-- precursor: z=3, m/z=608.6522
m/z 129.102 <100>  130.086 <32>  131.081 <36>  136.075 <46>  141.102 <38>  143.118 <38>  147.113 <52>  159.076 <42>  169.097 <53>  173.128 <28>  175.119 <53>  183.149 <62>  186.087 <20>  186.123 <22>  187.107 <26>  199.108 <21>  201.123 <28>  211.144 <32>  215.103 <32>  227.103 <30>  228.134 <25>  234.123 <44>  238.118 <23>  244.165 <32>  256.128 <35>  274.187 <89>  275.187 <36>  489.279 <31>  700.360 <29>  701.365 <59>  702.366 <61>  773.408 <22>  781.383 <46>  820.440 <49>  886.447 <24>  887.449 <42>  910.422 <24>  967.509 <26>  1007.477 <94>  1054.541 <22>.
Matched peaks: 129.102 y1-H2O, 147.113 y1, 820.440 y7, 159.076 b2, 131.081 a2, 256.128 b3, 130.086 y1-NH3, 967.509 y8, 228.134 a3, 238.118 b3-H2O, 1054.541 y9
Top hit: ASPASIAATSFSEDTLKK
Certainty: highly likely
Also possible: n/a
Elemental formula: C79H130N20O29 | Theoretical neutral mass: 1822.9313 Da | Error: +1.9 ppm | Bond coverage: 6 of 17 | Protein's organism: Homo sapiens | Measured neutral mass: 1822.935 Da | Peptide ends: one end was not made by the enzyme

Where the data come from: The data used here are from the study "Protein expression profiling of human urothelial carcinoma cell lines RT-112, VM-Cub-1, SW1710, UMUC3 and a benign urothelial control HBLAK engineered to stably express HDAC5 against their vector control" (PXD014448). Organism: Homo sapiens. Sample conditions: strain: HBLAK; material: cultured cells; genotype: empty vector control; health: benign urothelial; medium: CnT-Prime epithelial culture medium. Digestion was done with trypsin. Instrument and fragmentation method: Q Exactive, HCD.